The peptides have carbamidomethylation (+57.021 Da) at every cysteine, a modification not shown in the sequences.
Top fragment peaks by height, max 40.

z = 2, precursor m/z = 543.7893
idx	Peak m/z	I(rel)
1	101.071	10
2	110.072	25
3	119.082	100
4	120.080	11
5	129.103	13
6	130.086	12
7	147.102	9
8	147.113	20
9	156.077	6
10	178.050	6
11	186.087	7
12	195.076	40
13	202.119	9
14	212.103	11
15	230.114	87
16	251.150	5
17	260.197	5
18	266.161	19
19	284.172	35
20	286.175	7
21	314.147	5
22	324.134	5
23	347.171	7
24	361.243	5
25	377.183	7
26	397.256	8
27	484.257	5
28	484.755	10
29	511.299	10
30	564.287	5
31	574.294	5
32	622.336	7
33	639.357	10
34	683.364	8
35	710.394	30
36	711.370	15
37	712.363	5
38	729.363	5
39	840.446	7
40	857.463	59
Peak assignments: {"y(1)": 147.11, "y(2)": 284.17, "y(3)": 397.26, "y(4)": 511.30, "y(5)": 639.36, "y(6)": 710.39, "y(7)": 857.46, "b(2)": 230.11, "b(3)": 377.18, "y(1)-H2O": 129.10, "y(1)-NH3": 130.09, "y(2)-H2O": 266.16, "y(5)-NH3": 622.34, "y(8)-NH3++": 484.76, "b(2)-H2O": 212.10, "a(2)": 202.12, "int. LH": 251.15, "int. AQN": 314.15, "int. QFA": 347.17, "immonium Q": 101.07, "immonium H": 110.07, "immonium F": 120.08}
Best match: TQFAQNLHK
Posterior probability: 99%
Calculated monoisotopic mass: 1085.5618 Da; Precursor error: +2.1 ppm; Explained intensity: 63%; Cleavages seen: 7 of 8; Source protein: Dynein gamma chain, flagellar outer arm (ODA2, Q39575); Residues: 1056-1064; Measured neutral mass: 1085.564 Da; Stretches of unproven order: T1-Q2

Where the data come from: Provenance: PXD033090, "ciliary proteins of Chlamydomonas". The sample comes from Chlamydomonas reinhardtii. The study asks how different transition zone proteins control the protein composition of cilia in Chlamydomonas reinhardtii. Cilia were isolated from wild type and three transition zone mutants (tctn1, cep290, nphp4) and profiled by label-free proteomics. Conditions of this sample: strain: 21gr (CC-1690, mt+); genotype: wild type; material: cilia. For digestion, trypsin was used. Fragment spectra were generated by HCD and measured on Q Exactive HF.